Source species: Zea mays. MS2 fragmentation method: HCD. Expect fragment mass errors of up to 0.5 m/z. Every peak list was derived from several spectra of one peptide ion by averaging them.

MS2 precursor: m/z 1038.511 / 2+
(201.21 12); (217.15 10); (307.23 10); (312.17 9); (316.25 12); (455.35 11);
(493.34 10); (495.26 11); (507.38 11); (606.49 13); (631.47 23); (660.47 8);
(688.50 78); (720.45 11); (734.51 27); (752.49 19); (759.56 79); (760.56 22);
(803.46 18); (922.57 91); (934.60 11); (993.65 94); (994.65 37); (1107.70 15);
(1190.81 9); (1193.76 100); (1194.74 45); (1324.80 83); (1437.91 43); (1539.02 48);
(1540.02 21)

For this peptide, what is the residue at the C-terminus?
That is lysine (K).

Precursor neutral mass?
2075.007 Da. Working: subtract the proton mass 1.00728 from the m/z, then multiply by 2.

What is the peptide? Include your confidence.
YC(+57.02)DVTLMSLAYAGTGNVLK
P(correct): 0.99

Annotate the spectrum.
631.47  y6
688.50  y7
759.56  y8
922.57  y9
993.65  y10
1193.76  y12
1324.80  y13
1437.91  y14
1539.02  y15
752.49  b6
455.35  y4-H2O
734.51  b6-H2O
760.56  y8 M+1
994.65  y10 M+1
1194.74  y12 M+1
1540.02  y15 M+1

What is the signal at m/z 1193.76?
The ion y12 gives the peak at m/z 1193.76; it corresponds to the last 12 residues (SLAYAGTGNVLK), charge 1+.

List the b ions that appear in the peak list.
b6.